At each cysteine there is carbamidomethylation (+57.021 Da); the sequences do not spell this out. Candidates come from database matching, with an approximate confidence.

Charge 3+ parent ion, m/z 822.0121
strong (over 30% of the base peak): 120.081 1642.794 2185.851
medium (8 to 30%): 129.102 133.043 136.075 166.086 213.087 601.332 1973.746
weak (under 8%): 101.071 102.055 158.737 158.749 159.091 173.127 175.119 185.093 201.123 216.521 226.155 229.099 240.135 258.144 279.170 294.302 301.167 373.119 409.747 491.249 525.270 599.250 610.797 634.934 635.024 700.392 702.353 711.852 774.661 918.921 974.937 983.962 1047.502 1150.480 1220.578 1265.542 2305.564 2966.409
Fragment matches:
101.071	imm. Q
102.055	imm. E
120.081	imm. F
133.043	imm. C(cam)
136.075	imm. Y
159.091	imm. W
166.086	y1
185.093	int(PD-CO)
213.087	int(PD)
240.135	int(KE-H2O)
258.144	int(KE)
279.170	y2
373.119	int(CPD)
491.249	y4
2185.851	b17
Matches:
#1 GEYWECKEKQDWSSCPDIF | 0.60
Precursor neutral mass: 2463.014 Da

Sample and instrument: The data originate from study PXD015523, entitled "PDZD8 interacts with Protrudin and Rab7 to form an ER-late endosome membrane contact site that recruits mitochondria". Organism of origin: Homo sapiens. Experimental condition: strain: HCT116; material: cells; treatment: DSP crosslinking; extract: immunoprecipitation, on-bead tryptic digest. The sample was digested using trypsin. Data were collected on Q Exactive Plus. Peaks come from MaxQuant's processed lists, in which most multiply charged fragments are given as 1+.